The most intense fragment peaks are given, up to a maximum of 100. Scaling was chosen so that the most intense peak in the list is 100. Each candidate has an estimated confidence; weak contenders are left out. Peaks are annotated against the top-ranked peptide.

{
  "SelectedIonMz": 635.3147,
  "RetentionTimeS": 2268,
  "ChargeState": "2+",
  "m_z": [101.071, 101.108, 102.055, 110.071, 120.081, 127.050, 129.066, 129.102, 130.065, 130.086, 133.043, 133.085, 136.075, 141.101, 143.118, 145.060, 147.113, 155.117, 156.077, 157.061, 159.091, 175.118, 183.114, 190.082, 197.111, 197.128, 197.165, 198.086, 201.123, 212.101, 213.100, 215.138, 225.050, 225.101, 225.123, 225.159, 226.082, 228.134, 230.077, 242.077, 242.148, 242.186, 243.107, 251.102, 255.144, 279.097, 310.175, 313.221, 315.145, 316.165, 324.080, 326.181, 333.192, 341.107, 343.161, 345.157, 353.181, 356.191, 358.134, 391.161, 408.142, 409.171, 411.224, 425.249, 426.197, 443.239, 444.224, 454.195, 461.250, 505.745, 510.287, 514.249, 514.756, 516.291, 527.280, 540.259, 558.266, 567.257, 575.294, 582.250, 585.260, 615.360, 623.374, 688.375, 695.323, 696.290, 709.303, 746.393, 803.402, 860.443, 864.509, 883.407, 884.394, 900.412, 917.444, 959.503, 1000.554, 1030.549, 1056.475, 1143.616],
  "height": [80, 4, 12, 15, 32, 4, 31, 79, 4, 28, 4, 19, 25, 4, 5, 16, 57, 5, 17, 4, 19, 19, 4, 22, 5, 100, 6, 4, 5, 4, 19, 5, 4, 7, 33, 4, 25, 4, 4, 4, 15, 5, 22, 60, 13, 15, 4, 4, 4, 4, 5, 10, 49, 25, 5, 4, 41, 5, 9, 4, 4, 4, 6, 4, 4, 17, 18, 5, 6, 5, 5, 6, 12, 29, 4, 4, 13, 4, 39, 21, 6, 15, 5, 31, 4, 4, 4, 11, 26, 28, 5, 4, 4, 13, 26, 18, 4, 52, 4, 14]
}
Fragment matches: 147.11 = y1; 333.19 = y2; 461.25 = y3; 575.29 = y4; 688.38 = y5; 803.40 = y6; 917.44 = y7; 225.12 = b2; 353.18 = b3; 582.25 = b5; 129.10 = y1-H2O; 130.09 = y1-NH3; 316.17 = y2-NH3; 443.24 = y3-H2O; 444.22 = y3-NH3; 558.27 = y4-NH3; 900.41 = y7-NH3; 514.25 = y8-H2O++; 197.13 = a2; 343.16 = int NDL; 356.19 = int IQN; 358.13 = int QND; 101.07 = imm(Q); 101.11 = imm(K); 159.09 = imm(W)
Peptide: (-17.03)-QIQNDLNQWK
Probability: 99%
Could also be: n/a
Mods: cyclisation to pyroglutamate on the N-terminus; Elemental formula: C56H84N16O18; Theoretical neutral mass: 1268.6150 Da; Cleavages seen: 8 of 9; Protein match: Desmoplakin (DSP, P15924); Measured neutral mass: 1268.615 Da; Order not fixed by the main ion series: Q1-I2

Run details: The sample is from Homo sapiens. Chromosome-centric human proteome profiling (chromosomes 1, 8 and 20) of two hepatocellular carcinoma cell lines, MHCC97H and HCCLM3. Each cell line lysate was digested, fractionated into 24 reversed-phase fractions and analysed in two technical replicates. The sample: run type: fraction series; strain: MHCC97H; material: cells; health: hepatocellular carcinoma; method: Q Exactive, data-dependent LC-MS/MS. The data were collected using HCD fragmentation.